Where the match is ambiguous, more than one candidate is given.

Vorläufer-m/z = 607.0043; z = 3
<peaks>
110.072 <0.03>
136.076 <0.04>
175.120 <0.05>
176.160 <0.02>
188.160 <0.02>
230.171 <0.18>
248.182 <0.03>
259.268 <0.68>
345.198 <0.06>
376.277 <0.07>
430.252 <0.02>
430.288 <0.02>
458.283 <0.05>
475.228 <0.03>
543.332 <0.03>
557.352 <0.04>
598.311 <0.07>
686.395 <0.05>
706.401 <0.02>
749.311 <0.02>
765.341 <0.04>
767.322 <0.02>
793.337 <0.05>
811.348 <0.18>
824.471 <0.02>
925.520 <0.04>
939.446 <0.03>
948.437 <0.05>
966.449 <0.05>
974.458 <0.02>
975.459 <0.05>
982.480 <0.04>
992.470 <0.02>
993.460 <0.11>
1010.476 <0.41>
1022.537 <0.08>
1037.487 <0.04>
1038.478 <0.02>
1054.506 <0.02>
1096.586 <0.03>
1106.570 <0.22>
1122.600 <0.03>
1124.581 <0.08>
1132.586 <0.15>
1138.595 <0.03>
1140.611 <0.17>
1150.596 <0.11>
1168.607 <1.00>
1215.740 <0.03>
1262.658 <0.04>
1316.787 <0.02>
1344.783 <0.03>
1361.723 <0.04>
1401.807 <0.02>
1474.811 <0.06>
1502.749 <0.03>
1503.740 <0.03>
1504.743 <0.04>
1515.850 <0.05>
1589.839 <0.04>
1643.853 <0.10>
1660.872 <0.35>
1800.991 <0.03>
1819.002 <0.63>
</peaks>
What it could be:
* (tmt)-DIVEATK(tmt)EGNER [fairly confident]
Formula: C71[13C]8H133N19[15N]2O27 | Theoretical neutral mass: 1817.9889 Da | Error: +1.2 ppm | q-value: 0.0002
Peak assignments: y1 = 175.120; whole tag = 230.171; b1 = 345.198; a2 = 430.288; b2 = 458.283; y4 = 475.228; b3 = 557.352; b4 = 686.395; b7 = 1215.740; y9 = 1262.658; a8 = 1316.787; b8 = 1344.783; y10 = 1361.723; b9 = 1401.807; y11 = 1474.811; b10 = 1515.850; prec = 1819.002

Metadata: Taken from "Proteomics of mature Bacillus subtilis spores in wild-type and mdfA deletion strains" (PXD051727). Origin (species): Bacillus subtilis PY79. Spores lysed in 8 M urea, reduced with TCEP, alkylated with chloroacetamide, digested with LysC and trypsin, C18 desalted, TMT10plex labelled, high-pH reversed-phase fractionated into 8 fractions; nano-UPLC C18 with Orbitrap Fusion Lumos HCD data-dependent acquisition. Sample details: strain: PY79; material: mature spores; extract: high pH reversed-phase peptide fraction; fraction: 1. Proteolysis: trypsin.